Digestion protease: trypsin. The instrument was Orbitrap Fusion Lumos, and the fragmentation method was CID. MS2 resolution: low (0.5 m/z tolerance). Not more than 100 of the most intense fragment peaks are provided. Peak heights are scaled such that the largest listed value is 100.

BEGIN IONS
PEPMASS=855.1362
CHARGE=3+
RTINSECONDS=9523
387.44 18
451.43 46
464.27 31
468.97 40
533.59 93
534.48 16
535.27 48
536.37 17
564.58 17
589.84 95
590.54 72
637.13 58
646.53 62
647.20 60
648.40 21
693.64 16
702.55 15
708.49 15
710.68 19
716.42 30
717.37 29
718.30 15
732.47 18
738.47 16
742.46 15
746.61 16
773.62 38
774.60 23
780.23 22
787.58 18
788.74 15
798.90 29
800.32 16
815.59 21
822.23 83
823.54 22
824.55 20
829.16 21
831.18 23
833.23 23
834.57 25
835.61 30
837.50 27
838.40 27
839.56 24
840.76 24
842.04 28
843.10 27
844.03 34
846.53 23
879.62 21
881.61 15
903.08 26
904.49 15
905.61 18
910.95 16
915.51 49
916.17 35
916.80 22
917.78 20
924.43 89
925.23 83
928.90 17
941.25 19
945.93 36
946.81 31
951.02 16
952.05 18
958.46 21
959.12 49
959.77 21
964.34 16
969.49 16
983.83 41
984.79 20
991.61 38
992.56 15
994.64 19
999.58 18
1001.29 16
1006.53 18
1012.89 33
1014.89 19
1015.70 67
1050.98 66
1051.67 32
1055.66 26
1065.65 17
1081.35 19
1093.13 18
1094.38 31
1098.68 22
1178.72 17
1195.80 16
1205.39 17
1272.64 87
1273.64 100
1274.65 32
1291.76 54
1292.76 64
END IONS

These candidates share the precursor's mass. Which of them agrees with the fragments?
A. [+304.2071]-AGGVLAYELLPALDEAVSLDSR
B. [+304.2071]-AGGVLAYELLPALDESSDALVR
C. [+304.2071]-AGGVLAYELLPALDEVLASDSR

Best fit: C
b and y ions matched in the spectrum: 11 for A, 12 for B and 14 for C.

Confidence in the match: 99%
Marked peaks: 464.27 is y4 | 535.27 is y5 | 991.61 is y9 | 1272.64 is y12 | 637.13 is y12++ | 693.64 is y13++ | 702.55 is b5 | 773.62 is b6 | 1065.65 is b8 | 1178.72 is b9 | 1291.76 is b10 | 1050.98 is b18++ | 1094.38 is b19++ | 536.37 is y5 isotope | 774.60 is b6 isotope | 992.56 is y9 isotope